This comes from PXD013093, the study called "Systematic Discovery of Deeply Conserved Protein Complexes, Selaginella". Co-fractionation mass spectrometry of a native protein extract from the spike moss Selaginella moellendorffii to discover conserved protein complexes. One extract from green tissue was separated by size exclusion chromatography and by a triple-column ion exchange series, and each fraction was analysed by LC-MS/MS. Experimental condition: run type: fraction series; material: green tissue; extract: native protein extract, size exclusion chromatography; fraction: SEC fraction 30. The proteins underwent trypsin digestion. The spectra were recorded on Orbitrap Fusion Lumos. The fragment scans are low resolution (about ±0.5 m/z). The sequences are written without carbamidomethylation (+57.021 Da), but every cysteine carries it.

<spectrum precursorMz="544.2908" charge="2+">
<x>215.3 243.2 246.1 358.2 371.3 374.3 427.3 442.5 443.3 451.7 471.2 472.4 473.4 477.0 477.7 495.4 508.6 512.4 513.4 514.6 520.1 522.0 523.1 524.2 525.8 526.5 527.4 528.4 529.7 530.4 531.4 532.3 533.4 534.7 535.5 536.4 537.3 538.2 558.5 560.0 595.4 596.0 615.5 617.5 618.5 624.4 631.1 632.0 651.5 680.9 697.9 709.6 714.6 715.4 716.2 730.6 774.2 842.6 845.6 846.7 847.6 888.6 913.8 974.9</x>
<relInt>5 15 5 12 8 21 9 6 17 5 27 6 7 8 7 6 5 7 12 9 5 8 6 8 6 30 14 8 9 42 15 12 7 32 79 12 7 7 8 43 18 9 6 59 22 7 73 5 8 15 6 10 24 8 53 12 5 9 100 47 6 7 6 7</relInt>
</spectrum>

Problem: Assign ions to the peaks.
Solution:
246.1 → y2
374.3 → y3
473.4 → y4
530.4 → y5
617.5 → y6
730.6 → y7
845.6 → y8
243.2 → b2
358.2 → b3
471.2 → b4
558.5 → b5
615.5 → b6
714.6 → b7
842.6 → b8
512.4 → y5-H2O
513.4 → y5-NH3
215.3 → a2
443.3 → a4
535.5 → precursor-H2O(2+)
472.4 → b4+i
531.4 → y5+i
618.5 → y6+i
715.4 → b7+i
846.7 → y8+i

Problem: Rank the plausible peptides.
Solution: IEDLSGVQAR
Reliability: confident, 99%